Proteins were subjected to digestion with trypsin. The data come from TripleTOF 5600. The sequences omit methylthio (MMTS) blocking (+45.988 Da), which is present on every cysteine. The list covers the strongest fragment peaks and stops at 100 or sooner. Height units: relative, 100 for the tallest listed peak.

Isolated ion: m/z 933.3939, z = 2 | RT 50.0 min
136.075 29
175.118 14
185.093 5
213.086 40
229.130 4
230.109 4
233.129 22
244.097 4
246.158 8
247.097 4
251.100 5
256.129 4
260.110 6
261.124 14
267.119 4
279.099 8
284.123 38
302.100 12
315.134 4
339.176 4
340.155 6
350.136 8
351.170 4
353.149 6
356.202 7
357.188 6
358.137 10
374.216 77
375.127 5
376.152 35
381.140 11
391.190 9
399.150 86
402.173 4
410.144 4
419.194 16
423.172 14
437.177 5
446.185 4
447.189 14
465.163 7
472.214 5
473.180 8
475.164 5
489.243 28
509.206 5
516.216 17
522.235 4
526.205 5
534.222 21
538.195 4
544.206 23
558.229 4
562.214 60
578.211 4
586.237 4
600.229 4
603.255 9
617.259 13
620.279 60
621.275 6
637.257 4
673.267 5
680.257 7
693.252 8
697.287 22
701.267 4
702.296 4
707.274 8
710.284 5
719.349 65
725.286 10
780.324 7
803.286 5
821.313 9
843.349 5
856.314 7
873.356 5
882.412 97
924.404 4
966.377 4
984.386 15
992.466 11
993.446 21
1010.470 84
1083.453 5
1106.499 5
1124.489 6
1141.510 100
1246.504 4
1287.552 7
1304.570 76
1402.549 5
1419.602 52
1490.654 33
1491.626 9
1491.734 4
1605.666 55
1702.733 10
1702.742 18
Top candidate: YPDADYMQYVMDQAR (confident)
Precursor error: -1.5 ppm | Share of listed intensity explained: 85% | Cleavages seen: 14 of 14 | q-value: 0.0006 | Residues the ladder does not order: none
Labelled peaks:
mz,ion
136.075,imm(Y)
175.118,y1
185.093,PD-CO internal
213.086,PD internal
229.130,y2-NH3
233.129,a2
246.158,y2
251.100,DY-CO internal
261.124,b2
279.099,DY internal
284.123,PDA internal
302.100,DAD internal
350.136,ADY internal
356.202,y3-H2O
357.188,y3-NH3
358.137,b3-H2O
374.216,y3
376.152,b3
399.150,PDAD internal
419.194,a4
423.172,YMQ internal
447.189,b4
465.163,DADY internal
472.214,y4-NH3
489.243,y4
509.206,YVMD internal
522.235,MQYV internal
534.222,a5
538.195,DYMQ internal
544.206,b5-H2O
562.214,b5
586.237,YMQY internal
603.255,y5-NH3
620.279,y5
693.252,PDADYM internal
697.287,a6
707.274,b6-H2O
719.349,y6
725.286,b6
843.349,y14-NH3^2
856.314,b7
882.412,y7
924.404,precursor-H2O^2
966.377,b8-H2O
984.386,b8
992.466,y8-H2O
993.446,y8-NH3
1010.470,y8
1124.489,y9-NH3
1141.510,y9
1246.504,b10
1287.552,y10-NH3
1304.570,y10
1402.549,y11-NH3
1419.602,y11
1490.654,y12
1605.666,y13
1702.733,y14